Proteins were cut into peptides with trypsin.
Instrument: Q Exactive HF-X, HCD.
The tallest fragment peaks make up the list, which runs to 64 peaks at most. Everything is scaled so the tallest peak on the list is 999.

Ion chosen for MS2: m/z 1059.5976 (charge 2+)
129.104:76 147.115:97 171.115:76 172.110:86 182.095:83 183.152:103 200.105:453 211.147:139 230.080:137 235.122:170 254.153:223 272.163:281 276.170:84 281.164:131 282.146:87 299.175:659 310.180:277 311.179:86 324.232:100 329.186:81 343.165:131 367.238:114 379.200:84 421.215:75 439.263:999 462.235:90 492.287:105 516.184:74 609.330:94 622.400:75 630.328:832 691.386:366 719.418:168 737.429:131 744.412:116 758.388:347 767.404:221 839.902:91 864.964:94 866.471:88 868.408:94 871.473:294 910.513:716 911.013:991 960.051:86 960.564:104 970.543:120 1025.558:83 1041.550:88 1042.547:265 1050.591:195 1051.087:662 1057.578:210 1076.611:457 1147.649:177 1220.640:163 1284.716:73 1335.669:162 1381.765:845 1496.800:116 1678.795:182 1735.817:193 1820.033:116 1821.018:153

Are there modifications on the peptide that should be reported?
Nope.

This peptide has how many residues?
The peptide has 20 residues.

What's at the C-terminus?
The residue is lysine (K).

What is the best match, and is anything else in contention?
QAVPLLDPHAPLVGTGIEYK
Estimated probability: 0.99

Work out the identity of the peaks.
129.104 y1-H2O | 147.115 y1 | 172.110 a2 | 182.095 b2-H2O | 183.152 PL-CO internal | 200.105 b2 | 211.147 PL internal | 235.122 PH internal | 281.164 b3-H2O | 282.146 b3-NH3 | 299.175 b3 | 310.180 y2 | 324.232 PLL internal | 329.186 GTGI internal | 367.238 PLVG internal | 379.200 b4-NH3 | 421.215 y3-H2O | 439.263 PLLD internal | 492.287 b5-NH3 | 609.330 y5 | 622.400 b6 | 691.386 y13 2+ | 719.418 b7-H2O | 737.429 b7 | 767.404 y7 | 866.471 y8 | 910.513 y17 2+ | 911.013 y17 2+ iso1 | 960.051 y18 2+ | 1025.558 b10-NH3 | 1050.591 prec-H2O 2+ | 1051.087 prec-NH3 2+ | 1076.611 y10 | 1147.649 y11 | 1284.716 y12 | 1381.765 y13 | 1496.800 y14 | 1820.033 y17
Likely interfering peptide: GITLGPDMDYSVIQPAGETR, 2+, precursor 1060.53. Ions: 171.115 b2 | 272.163 b3 | 276.170 y2 | 462.235 y4 | 630.328 y6 | 758.388 y7 | 871.473 y8 | 970.543 y9 | 1057.578 y10 | 1220.640 y11 | 1335.669 y12 | 1678.795 y15 | 1735.817 y16